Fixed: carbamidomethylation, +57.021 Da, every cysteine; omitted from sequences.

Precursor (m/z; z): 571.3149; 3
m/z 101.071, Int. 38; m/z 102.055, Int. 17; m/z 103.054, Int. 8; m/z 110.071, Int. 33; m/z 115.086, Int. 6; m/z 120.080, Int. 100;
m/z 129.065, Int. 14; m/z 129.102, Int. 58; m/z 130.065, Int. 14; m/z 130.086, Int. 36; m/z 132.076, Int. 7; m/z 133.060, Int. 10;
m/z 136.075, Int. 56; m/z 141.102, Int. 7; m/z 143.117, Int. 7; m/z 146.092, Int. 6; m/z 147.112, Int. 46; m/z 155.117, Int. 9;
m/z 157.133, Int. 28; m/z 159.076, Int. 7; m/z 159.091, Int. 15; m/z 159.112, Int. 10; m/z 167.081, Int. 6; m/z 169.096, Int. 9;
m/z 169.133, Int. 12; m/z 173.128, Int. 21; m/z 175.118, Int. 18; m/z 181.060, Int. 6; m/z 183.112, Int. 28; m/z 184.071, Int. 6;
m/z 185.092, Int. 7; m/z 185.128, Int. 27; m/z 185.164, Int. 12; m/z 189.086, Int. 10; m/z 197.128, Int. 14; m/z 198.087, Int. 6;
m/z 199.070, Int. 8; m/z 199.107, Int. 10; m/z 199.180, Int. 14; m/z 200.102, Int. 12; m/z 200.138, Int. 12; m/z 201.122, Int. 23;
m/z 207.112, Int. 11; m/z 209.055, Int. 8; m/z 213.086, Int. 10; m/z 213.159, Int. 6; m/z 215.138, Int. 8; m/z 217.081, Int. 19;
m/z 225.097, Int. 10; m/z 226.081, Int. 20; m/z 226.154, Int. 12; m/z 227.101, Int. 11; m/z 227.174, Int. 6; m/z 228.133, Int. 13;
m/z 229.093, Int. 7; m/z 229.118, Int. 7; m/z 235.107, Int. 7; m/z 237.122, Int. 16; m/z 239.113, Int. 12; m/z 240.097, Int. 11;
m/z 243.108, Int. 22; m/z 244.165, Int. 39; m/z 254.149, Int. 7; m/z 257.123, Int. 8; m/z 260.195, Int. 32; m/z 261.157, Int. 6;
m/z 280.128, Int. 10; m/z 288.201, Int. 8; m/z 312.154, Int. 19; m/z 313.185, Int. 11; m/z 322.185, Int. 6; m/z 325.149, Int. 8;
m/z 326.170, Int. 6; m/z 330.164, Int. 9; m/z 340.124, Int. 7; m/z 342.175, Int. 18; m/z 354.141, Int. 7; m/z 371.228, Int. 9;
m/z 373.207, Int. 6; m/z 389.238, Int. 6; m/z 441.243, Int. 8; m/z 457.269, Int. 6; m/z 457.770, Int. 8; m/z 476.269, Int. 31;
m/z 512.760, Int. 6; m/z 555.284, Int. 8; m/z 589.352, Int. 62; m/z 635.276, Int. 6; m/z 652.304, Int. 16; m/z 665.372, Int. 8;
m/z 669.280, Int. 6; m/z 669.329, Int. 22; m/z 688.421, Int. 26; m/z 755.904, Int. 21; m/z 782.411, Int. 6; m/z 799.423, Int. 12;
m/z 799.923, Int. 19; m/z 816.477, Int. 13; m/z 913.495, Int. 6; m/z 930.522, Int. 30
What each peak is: 147.112 y1+ +K; 260.195 y2+ +L; 389.238 y3+ +E; 476.269 y4+ +S; 589.352 y5+ +L; 688.421 y6+ +V; 816.477 y7+ +Q; 930.522 y8+ +N; 799.923 y14++; 185.128 b2+ +LA; 313.185 b3+ +Q; 441.243 b4+ +Q; 555.284 b5+ +N; 669.329 b6+ +N; 782.411 b7+ +I; 129.102 y1-H2O+; 130.086 y1-NH3+; 371.228 y3-H2O+; 913.495 y8-NH3+; 652.304 b6-NH3+; 157.133 a2+; 312.154 internal-LSE-H2O; 330.164 internal-LSE; 342.175 internal-NNI; 101.071 Imm-Q; 102.055 Imm-E
Leading candidate: LAQQNNINQVLSELK
Estimated probability: 99%
Modifications: none
Chemical formula: C73H126N22O25
Explained intensity: 39%
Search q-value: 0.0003
Protein match: AP complex subunit beta (bma-apb-1, A0A0H5RZJ7)
Residues: 342-356
Protein's organism: Brugia malayi
Measured neutral mass: 1710.923 Da

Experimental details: Sample from Brugia malayi. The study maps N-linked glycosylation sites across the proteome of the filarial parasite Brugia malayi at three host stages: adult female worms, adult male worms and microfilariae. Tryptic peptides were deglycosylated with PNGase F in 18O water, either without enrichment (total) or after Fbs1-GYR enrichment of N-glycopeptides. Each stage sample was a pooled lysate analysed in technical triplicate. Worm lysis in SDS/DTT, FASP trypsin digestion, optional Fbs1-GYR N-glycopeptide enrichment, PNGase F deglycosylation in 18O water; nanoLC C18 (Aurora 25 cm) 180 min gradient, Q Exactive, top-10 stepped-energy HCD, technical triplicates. Recorded for this sample: material: microfilariae; time: microfilariae; treatment: PNGase F deglycosylation in 18O water; extract: total tryptic peptides (no enrichment). Proteins were proteolysed with trypsin. The mass spectrometer used was Q Exactive, with HCD as the fragmentation method.